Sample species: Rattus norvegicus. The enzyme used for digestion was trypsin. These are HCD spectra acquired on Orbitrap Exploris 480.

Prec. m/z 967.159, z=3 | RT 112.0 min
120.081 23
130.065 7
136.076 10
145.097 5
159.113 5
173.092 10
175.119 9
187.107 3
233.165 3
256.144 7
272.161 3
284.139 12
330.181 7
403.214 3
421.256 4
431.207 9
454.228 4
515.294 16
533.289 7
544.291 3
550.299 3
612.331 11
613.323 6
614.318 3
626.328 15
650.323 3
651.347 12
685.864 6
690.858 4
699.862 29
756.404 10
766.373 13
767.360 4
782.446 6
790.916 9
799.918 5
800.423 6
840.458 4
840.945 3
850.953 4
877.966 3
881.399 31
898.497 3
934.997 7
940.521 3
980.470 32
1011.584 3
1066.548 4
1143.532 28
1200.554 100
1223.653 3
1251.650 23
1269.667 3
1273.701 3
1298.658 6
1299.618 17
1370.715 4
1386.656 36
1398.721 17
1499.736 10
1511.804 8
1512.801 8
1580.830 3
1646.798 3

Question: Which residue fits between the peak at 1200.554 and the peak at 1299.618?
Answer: A gap of 99.064 fits valine (V), residue mass 99.068.

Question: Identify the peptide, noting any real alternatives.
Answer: TAVSRPGLGKPLFM(+15.99)EVGYVDDTEFVR
How sure: near certain, 99%
Could also be: -

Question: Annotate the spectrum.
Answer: y1 at 175.119 | y3 at 421.256 | y4 at 550.299 | y5 at 651.347 | y6 at 766.373 | y7 at 881.399 | y8 at 980.470 | y9 at 1143.532 | y10 at 1200.554 | y11 at 1299.618 | b2 at 173.092 | b3 at 272.161 | b5 at 515.294 | b8 at 782.446 | a2 at 145.097 | internal VS-CO at 159.113 | internal VS at 187.107 | immonium F at 120.081 | immonium Y at 136.076